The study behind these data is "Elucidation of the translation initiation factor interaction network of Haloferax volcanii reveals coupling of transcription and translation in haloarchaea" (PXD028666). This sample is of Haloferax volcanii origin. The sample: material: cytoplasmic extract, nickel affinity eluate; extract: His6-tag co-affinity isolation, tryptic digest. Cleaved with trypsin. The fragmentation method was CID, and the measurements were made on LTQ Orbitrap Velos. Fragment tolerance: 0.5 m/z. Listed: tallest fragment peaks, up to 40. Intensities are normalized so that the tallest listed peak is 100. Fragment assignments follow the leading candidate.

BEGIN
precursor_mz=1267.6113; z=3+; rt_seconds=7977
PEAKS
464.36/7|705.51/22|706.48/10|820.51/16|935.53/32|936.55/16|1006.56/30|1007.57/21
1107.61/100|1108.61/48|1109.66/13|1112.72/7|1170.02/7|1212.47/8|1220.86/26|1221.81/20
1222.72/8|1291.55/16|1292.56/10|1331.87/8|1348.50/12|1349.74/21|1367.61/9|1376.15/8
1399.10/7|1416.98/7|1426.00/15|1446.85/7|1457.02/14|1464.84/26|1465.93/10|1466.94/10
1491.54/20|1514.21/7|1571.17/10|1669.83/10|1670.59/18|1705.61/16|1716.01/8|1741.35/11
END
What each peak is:
464.36  y4
705.51  y7
706.48  y7 isotope
820.51  y8
935.53  y9
936.55  y9 isotope
1006.56  y10
1007.57  y10 isotope
1107.61  y11
1108.61  y11 isotope
1112.72  b19++
1220.86  y12
1221.81  y12 isotope
1291.55  b22++
1349.74  y13
1416.98  b12
1446.85  y14-H2O
1457.02  y26++
1464.84  y14
1465.93  y14 isotope
1491.54  b26++
1571.17  y28++
1716.01  b15
Suggested sequence: LGVDYIDLYQVHGLEYESELDEITADDGALAAFR
Assignment confidence: 90%
PTMs: none
Molecular formula: C170H254N40O59
Calculated monoisotopic mass: 3799.8105 Da
Mass error: +0.4 ppm
Explained intensity: 74%
Backbone bonds with an ion: 14 of 33
Measured neutral mass: 3799.812 Da
Stretches of unproven order: L1-I6, D7-L8, Y9-H12, G13-E15, Y16-E19, G28-L30, A31-R34